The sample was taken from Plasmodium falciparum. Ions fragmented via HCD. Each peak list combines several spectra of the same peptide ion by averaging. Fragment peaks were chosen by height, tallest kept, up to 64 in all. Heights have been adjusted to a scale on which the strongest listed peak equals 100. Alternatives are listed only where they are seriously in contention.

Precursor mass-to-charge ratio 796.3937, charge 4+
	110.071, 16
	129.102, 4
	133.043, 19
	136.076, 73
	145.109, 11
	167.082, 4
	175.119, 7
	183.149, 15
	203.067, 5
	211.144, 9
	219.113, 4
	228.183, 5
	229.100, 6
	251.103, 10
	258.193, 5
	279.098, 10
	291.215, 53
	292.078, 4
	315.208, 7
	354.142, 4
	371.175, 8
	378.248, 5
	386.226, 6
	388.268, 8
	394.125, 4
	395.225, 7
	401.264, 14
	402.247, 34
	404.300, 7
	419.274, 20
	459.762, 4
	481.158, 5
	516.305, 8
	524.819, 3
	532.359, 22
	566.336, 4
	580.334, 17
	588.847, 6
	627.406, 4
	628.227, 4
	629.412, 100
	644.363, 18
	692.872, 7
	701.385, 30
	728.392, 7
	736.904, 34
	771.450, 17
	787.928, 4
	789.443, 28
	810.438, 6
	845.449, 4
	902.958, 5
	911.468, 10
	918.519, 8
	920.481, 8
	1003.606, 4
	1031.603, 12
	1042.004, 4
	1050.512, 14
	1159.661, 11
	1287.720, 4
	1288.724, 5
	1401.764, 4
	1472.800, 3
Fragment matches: 133.043 Imm-C(cam), 136.076 Imm-Y, 145.109 tag ion, 183.149 int. PL-CO, 203.067 int. SD, 211.144 int. PL, 219.113 int. AF, 251.103 int. DY-CO, 258.193 b1+, 279.098 int. DY, 291.215 y1+, 292.078 int. MC(+57.02), 315.208 y4++, 371.175 int. C(+57.02)PL, 386.226 b5++, 394.125 int. DYD, 395.225 y5++, 401.264 y2-H2O+, 402.247 y2-NH3+, 419.274 y2+, 459.762 b6++, 481.158 int. SDYD, 516.305 b7++, 532.359 y3+, 580.334 b8++, 629.412 y4+, 644.363 b9++, 692.872 b10-NH3++, 701.385 b10++, 728.392 b11-NH3++, 736.904 b11++, 771.450 b5+, 789.443 y5+, 810.438 b12++, 845.449 b13-NH3++, 902.958 b14-NH3++, 911.468 b14++, 918.519 b6+, 920.481 y6+, 1003.606 a7+, 1031.603 b7+, 1042.004 b16-NH3++, 1050.512 b16++, 1159.661 b8+, 1287.720 b9+, 1288.724 b9+ 13C, 1401.764 b10+, 1472.800 b11+
Top hit: (+144.10)-IIREDFLQQNAFSDYDYMC(+57.02)PLQK(+144.10) (0.99)
Mods: an iTRAQ 4-plex tag on the N-terminus, carbamidomethylation on C19 and an iTRAQ 4-plex tag on K23; Elemental formula: C137[13C]6H216N34[15N]2O42S2; Source protein: V-type proton ATPase catalytic subunit A (vapA, Q76NM6); Stretches of unproven order: I2-D5, S13-D14, Y15-D16